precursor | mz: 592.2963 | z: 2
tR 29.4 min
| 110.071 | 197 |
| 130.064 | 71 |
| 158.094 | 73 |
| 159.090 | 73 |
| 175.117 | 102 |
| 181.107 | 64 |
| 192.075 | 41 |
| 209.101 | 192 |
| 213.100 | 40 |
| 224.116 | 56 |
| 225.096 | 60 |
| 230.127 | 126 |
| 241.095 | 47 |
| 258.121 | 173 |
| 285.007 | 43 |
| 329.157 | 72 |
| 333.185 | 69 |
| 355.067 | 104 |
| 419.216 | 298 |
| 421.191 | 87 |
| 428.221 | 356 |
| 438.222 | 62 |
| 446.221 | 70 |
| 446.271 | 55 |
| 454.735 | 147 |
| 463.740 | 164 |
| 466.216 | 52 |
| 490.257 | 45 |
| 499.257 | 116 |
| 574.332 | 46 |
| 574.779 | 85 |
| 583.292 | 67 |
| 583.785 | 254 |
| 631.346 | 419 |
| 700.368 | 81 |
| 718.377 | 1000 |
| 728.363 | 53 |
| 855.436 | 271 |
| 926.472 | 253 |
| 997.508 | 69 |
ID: WAAHSGQLSAR
Reliability: confident, 99%
Mods: none | Cleavages seen: 8 of 10 | Protein match: Probable E3 ubiquitin-protein ligase HERC3 (HERC3, Q15034) | Residues: 345-355 | Taxon: Homo sapiens | Stretches of unproven order: G6-Q7, S9-A10
Peak assignments:
| 110.071 | 197 | immonium H
| 130.064 | 71 | none
| 158.094 | 73 | none
| 159.090 | 73 | immonium W
| 175.117 | 102 | y1+
| 181.107 | 64 | int. AH-CO
| 192.075 | 41 | none
| 209.101 | 192 | int. AH
| 213.100 | 40 | none
| 224.116 | 56 | none
| 225.096 | 60 | int. HS
| 230.127 | 126 | a2+
| 241.095 | 47 | none
| 258.121 | 173 | b2+
| 285.007 | 43 | none
| 329.157 | 72 | b3+
| 333.185 | 69 | y3+
| 355.067 | 104 | none
| 419.216 | 298 | y8-H2O++
| 421.191 | 87 | none
| 428.221 | 356 | y8++
| 438.222 | 62 | a4+
| 446.221 | 70 | none
| 446.271 | 55 | y4+
| 454.735 | 147 | y9-H2O++
| 463.740 | 164 | y9++
| 466.216 | 52 | b4+
| 490.257 | 45 | y10-H2O++
| 499.257 | 116 | y10++
| 574.332 | 46 | none
| 574.779 | 85 | none
| 583.292 | 67 | precursor-H2O++
| 583.785 | 254 | precursor-NH3++
| 631.346 | 419 | y6+
| 700.368 | 81 | y7-H2O+
| 718.377 | 1000 | y7+
| 728.363 | 53 | none
| 855.436 | 271 | y8+
| 926.472 | 253 | y9+
| 997.508 | 69 | y10+

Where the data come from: The sample was sourced from Homo sapiens. The fragmentation method was HCD.